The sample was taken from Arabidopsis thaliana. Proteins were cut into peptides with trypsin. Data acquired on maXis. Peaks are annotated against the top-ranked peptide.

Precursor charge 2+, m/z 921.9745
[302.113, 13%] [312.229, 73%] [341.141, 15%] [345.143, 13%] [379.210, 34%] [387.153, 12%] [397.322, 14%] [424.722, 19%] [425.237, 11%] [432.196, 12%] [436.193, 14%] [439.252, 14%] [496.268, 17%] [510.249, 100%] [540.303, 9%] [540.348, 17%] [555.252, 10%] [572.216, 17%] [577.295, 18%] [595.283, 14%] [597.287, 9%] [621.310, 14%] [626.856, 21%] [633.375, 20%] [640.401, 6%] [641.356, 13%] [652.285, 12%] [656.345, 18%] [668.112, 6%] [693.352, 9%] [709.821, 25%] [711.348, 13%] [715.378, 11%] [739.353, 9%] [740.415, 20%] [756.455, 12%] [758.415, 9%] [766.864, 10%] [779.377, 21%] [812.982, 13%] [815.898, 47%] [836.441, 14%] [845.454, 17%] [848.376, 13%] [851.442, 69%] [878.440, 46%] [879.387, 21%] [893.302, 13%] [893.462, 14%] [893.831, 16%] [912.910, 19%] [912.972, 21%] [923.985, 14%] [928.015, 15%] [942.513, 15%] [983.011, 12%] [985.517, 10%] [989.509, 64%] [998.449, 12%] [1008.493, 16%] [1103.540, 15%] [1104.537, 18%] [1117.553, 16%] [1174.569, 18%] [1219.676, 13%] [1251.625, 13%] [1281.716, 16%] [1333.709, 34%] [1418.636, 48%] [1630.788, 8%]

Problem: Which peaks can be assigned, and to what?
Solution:
  379.210 y3
  510.249 y4
  851.442 y7
  1103.540 y9
  1174.569 y10
  1418.636 y12
  709.821 y12(2+)
  1630.788 y14
  815.898 y14(2+)
  312.229 b3
  740.415 b7
  1333.709 b12
  912.972 parent-H2O(2+)
  1104.537 y9 isotope

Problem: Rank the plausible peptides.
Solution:
#1 VLVLDEADHLLDMGFR - very high, 99%

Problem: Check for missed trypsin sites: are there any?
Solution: No missed cleavages.

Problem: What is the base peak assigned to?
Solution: The signal at m/z 510.249 is annotated y4: the last 4 residues (MGFR), charge 1+.

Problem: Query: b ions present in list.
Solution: b3, b7 and b12.